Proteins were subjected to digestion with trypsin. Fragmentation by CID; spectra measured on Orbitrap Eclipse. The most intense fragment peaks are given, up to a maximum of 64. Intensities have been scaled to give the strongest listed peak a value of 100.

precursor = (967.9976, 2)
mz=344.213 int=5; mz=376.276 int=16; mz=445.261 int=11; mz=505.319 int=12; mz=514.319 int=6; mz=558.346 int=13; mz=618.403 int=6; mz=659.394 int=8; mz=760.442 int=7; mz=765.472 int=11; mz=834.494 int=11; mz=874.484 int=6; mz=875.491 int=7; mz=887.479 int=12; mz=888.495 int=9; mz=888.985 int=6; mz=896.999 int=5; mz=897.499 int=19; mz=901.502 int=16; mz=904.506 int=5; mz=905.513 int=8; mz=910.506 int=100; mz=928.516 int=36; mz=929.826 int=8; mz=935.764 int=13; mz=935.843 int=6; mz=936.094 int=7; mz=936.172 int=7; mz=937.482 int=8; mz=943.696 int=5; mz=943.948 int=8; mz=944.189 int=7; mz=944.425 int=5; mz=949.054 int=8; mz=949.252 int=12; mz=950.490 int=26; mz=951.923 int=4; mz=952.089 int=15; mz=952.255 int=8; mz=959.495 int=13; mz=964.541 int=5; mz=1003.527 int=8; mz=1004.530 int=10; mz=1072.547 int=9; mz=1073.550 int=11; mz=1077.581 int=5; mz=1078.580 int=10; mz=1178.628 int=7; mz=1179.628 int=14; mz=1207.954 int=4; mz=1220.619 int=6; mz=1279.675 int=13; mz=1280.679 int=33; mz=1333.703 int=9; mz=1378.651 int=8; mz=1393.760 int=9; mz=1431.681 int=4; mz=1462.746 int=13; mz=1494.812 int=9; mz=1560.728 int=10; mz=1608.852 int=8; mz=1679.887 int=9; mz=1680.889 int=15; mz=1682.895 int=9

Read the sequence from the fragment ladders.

The precursor is at m/z 967.9976, its charge is 2+, and its neutral mass is 1933.981 Da.

y ladder as read from the C-terminus, with water plus a proton (19.018) as the base:
y1 376.276: +357.258 = K(+229.16)
y2 505.319: +129.043 = E
y3 618.403: +113.084 = L/I
y4 765.472: +147.069 = F
Gap from the last y ion to MH+: 1169.52 = a gap, left open

The b ions, taken from the N-terminus, build up from a proton (1.007):
b1 344.213: +343.206 = N with the terminal +229.16
b2 445.261: +101.048 = T
b3 558.346: +113.085 = L/I
b4 659.394: +101.048 = T
b5 760.442: +101.048 = T
b6 874.484: +114.042 = N
b7 1003.527: +129.043 = E

Given the precursor mass, the b ion at 1003.527 and the y ion at 765.472 break bonds that are 167.00 apart: S(+79.97)

It matches [TMT6plex]-NTITTNES[Phospho]FIEK[TMT6plex], which is 1933.980 Da by calculation. The mass differences alone cannot distinguish L from I.

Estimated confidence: firm, 99%
Peaks accounted for: 376.28 = y1+, 1279.68 = y9-H3PO4+, 558.35 = b3+, 505.32 = y2+, 1073.55 = b8-H3PO4+ isotope, 765.47 = y4+, 445.26 = b2+, 834.49 = y5-H3PO4+, 1072.55 = b8-H3PO4+, 659.39 = b4+, 1003.53 = b7+, 760.44 = b5+, 1178.63 = y8-H3PO4+, 875.49 = b6+ isotope, 874.48 = b6+, 618.40 = y3+, 344.21 = b1+, 1077.58 = y7-H3PO4+